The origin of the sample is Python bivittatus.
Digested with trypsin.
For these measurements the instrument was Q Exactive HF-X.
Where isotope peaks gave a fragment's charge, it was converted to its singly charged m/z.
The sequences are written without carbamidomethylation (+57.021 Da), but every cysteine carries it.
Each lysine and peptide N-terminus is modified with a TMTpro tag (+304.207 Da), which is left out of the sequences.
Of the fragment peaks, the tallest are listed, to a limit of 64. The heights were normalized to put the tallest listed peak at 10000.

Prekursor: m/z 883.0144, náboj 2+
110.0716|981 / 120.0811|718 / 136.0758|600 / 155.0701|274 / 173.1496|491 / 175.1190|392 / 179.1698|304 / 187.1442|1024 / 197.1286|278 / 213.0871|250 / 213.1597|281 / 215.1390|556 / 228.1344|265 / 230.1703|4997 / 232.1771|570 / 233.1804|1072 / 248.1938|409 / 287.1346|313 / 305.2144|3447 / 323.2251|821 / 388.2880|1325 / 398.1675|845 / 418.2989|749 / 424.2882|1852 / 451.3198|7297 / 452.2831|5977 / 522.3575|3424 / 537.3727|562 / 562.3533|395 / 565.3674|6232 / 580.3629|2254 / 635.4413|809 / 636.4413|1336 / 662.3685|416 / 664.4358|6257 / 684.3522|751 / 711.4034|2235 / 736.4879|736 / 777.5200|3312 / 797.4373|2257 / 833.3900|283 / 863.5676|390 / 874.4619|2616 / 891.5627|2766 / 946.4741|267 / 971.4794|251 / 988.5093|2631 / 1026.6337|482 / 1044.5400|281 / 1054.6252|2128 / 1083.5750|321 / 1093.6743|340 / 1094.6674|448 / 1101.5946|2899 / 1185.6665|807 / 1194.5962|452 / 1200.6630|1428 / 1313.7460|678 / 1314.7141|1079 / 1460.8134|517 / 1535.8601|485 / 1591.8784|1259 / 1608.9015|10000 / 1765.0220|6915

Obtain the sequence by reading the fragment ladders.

The precursor m/z of 883.0144 at charge 2+ translates to a neutral mass of 1764.014 Da.

Take water plus a proton (19.018) as the start and read the y series from the C-terminus:
y1 451.3198: +432.3020 = K(+304.21)
y2 580.3629: +129.0431 = E
y3 711.4034: +131.0405 = M
y4 874.4619: +163.0585 = Y
y5 988.5093: +114.0474 = N
y6 1101.5946: +113.0853 = L/I
y7 1200.6630: +99.0684 = V
y8 1313.7460: +113.0830 = L/I
The last y ion falls 451.28 short of MH+, which corresponds to F with the terminal +304.21

b series read N-terminus first; origin at a proton (1.007):
b1 452.2831: +451.2758 = F with the terminal +304.21
b2 565.3674: +113.0843 = L/I
b3 664.4358: +99.0684 = V
b4 777.5200: +113.0842 = L/I
b5 891.5627: +114.0427 = N
b6 1054.6252: +163.0625 = Y
b7 1185.6665: +131.0413 = M
b8 1314.7141: +129.0476 = E
From the last b ion to the whole peptide (MH+, less water): 432.30 = K(+304.21)

The peptide matched here is FLVLNYMEK; its mass is calculated as 1764.014 Da. The steps do not tell L from I, so the letters chosen there are not shown by the ladders.

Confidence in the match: secure
Ions assigned:
451.3198  y1
1765.0220  prec
664.4358  b3
565.3674  b2
452.2831  b1
305.2144  intact tag
777.5200  b4
1101.5946  y6
891.5627  b5
988.5093  y5
874.4619  y4
580.3629  y2
711.4034  y3
1054.6252  b6
424.2882  a1
1200.6630  y7
636.4413  a3
1314.7141  b8
1185.6665  b7
120.0811  immonium F
1313.7460  y8
136.0758  immonium Y
537.3727  a2
1026.6337  a6
562.3533  y2-H2O
863.5676  a5
1083.5750  y6-H2O
213.1597  internal-LV
228.1344  internal-LN
971.4794  y5-NH3